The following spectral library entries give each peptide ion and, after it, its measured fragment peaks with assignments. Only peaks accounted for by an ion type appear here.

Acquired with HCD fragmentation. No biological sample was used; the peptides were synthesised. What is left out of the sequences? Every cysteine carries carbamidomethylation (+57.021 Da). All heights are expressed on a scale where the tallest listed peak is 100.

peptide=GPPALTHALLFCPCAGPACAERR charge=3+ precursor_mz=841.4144
MZ:110.0713 h:39 ion:H immonium
MZ:120.0810 h:28 ion:F immonium
MZ:127.0869 h:73 ion:a2
MZ:155.0811 h:38 ion:b2
MZ:169.0972 h:11 ion:internal PA
MZ:175.1198 h:36 ion:y1
MZ:199.1800 h:13 ion:internal LL-CO
MZ:209.1030 h:13 ion:internal HA
MZ:227.1753 h:12 ion:internal LL
MZ:239.1131 h:11 ion:internal TH
MZ:252.1335 h:21 ion:b3
MZ:266.1496 h:12 ion:y4²⁺
MZ:295.1787 h:13 ion:a4
MZ:323.1703 h:22 ion:b4
MZ:331.2203 h:14 ion:y2
MZ:423.2328 h:15 ion:internal ALTH
MZ:832.8796 h:17 ion:y14²⁺
MZ:889.4174 h:21 ion:y15²⁺
MZ:899.4135 h:11 ion:y8-NH3
MZ:924.9394 h:33 ion:y16²⁺
MZ:993.4698 h:41 ion:y17²⁺
MZ:1043.9866 h:34 ion:y18²⁺
MZ:1100.5309 h:16 ion:y19²⁺
MZ:1136.0450 h:14 ion:y20²⁺
MZ:1176.0660 h:13 ion:y21-NH3²⁺
MZ:1184.5836 h:61 ion:y21²⁺
MZ:1185.0773 h:100 ion:y21²⁺+i
MZ:1227.5477 h:17 ion:y11-NH3
MZ:1244.5693 h:13 ion:y11
Reliability: almost certain